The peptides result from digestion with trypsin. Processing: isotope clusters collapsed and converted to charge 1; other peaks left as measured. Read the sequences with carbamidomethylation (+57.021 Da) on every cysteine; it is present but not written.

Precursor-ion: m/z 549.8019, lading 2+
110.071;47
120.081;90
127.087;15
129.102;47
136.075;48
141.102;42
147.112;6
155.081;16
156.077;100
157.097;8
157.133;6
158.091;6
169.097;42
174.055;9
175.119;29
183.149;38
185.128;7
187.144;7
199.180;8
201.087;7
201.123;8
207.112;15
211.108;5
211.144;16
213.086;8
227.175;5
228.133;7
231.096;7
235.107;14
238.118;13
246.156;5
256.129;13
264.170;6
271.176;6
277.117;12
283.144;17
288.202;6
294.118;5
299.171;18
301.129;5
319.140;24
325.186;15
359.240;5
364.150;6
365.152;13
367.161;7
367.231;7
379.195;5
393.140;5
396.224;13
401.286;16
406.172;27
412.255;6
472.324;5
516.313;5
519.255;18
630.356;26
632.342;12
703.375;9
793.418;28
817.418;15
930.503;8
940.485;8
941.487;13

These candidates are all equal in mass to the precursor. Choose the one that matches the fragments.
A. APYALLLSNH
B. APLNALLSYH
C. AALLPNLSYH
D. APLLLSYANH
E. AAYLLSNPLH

APLNALLSYH, option B. Matches (b and y ions) = 3 for A, 10 for B, 4 for C, 4 for D and 1 for E.

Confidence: almost certain, 99%
Peak annotations: y1 (156.077); y2 (319.140); y3 (406.172); y4 (519.255); y5 (632.342); y6 (703.375); y7 (817.418); y8 (930.503); b2 (169.097); b4 (396.224); y2-18 (301.129); b3-18 (264.170); b4-17 (379.195); a2 (141.102); internal LNA (299.171); internal PLN (325.186); internal LNAL (412.255); immonium H (110.071); immonium Y (136.075)